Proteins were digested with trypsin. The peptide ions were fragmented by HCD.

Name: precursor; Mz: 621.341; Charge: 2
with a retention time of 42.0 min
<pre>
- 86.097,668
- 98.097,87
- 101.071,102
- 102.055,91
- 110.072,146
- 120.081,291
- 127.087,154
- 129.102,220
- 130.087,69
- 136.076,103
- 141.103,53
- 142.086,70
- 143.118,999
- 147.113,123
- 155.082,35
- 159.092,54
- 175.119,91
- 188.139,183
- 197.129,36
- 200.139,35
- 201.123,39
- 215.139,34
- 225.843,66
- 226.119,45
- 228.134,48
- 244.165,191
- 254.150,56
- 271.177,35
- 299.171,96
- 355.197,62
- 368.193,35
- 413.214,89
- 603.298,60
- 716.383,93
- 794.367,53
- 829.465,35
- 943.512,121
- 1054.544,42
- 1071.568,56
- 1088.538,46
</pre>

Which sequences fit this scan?
(+57.02)-IQNILTEEPK
ID confidence: 90%

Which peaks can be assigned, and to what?
immonium L/I 86.10 | immonium Q 101.07 | immonium E 102.06 | y(1)-H2O 129.10 | y(1)-NH3 130.09 | a(1) 143.12 | y(1) 147.11 | internal-LT-H2O 197.13 | internal-NI-CO 200.14 | internal-LT 215.14 | internal-NI 228.13 | y(2) 244.17 | a(2) 271.18 | b(2) 299.17 | y(3)-H2O 355.20 | b(3) 413.21 | y(5) 603.30 | y(6) 716.38 | y(7) 829.47 | y(8) 943.51 | y(9)-NH3 1054.54 | y(9) 1071.57

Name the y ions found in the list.
y1, y2, y5, y6, y7, y8 and y9.